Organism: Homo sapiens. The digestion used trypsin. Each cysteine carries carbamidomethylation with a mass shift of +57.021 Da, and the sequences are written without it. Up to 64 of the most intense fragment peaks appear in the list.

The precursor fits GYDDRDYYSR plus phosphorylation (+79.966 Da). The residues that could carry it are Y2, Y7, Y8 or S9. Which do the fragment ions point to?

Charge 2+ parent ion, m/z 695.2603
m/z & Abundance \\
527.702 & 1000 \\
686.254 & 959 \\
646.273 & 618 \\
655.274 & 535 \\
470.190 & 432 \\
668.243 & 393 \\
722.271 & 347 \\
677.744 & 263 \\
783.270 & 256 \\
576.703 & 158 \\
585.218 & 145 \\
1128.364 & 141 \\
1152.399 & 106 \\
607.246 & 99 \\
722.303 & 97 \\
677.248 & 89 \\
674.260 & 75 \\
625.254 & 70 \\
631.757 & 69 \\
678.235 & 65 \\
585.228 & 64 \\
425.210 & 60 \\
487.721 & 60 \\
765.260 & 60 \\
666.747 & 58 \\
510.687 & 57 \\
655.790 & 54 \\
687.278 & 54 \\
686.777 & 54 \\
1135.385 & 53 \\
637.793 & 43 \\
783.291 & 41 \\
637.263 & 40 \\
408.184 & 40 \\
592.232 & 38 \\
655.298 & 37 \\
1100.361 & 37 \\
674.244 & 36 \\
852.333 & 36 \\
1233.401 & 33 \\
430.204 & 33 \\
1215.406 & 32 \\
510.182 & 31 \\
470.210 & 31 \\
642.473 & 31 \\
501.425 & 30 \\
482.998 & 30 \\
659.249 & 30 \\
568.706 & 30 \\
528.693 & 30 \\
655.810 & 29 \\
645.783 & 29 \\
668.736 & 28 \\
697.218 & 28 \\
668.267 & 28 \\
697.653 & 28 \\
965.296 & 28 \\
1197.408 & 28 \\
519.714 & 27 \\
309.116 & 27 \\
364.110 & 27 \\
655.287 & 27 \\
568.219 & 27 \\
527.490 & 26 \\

y3 at 425.210 and b7 at 965.296 can be explained by Y7 but not by Y8. Take y3 at 425.210, b7 at 965.296 and b8 at 1128.364: this evidence fits Y7 and not S9. ion(s): y6++ at 470.190, y7++ at 527.702 and y4 at 668.243 | fits: Y7 | does not fit: Y2. The modification is placed on Y7, which gives GYDDRDY(+79.97)YSR.

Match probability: 98%
Fragment ions:
425.210,y3
668.243,y4
783.270,y5
470.190,y6++
527.702,y7++
585.218,y8++
666.747,y9++
607.246,b5
722.271,b6
965.296,b7
1128.364,b8
1215.406,b9
408.184,y3-NH3
765.260,y5-H2O
1152.399,y8-NH3
576.703,y8-NH3++
646.273,p-H3PO4++
686.254,p-H2O++